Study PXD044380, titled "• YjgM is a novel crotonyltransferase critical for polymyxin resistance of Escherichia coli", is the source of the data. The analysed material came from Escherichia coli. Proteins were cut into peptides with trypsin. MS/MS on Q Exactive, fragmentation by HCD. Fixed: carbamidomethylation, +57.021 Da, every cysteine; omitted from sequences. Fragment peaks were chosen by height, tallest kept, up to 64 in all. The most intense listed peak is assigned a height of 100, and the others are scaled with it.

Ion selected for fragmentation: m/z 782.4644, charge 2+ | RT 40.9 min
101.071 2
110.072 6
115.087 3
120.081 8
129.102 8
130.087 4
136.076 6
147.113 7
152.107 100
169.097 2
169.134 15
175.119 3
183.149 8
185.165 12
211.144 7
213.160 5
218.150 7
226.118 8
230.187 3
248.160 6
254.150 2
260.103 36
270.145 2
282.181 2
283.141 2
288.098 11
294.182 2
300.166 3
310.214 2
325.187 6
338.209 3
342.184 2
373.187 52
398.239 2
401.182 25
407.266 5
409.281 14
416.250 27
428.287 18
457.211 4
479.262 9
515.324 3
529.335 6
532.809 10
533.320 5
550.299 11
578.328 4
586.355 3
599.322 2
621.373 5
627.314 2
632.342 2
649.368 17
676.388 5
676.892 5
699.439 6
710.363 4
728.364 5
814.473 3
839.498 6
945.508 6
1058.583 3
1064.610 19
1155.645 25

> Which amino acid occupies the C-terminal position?
Lysine (K)

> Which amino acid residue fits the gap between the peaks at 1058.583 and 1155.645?
That is a gap of 97.062, so it matches proline (P) (residue mass 97.053).

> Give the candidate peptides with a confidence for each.
VIK[Crotonyl]PIMDGLTPIAK (0.99)

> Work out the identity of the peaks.
1155.645 = y11, 428.287 = y4, 409.281 = b3, 185.165 = a2, 129.102 = y1-18, 218.150 = y2, 147.113 = y1, 945.508 = y9, 529.335 = y5, 699.439 = y7, 213.160 = b2, 676.892 = y12^2+i, 676.388 = y12^2, 407.266 = internal IK[Crotonyl]P, 457.211 = internal PIMD, 130.087 = y1-17, 578.328 = y11^2, 814.473 = y8, 1058.583 = y10, 282.181 = internal PIA, 342.184 = internal PIM, 627.314 = internal PIMDGL

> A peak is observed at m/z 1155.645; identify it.
You are looking at y11 at m/z 1155.645, which corresponds to the last 11 residues (PIMDGLTPIAK), charge 1+.

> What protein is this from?
PTS system galactitol-specific EIIC component (gatC, P69832), residues 263 to 276.

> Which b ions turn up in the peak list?
b2 and b3.

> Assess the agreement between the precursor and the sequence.
Referenced to the computed m/z of 782.4626, the error is +2.3 ppm.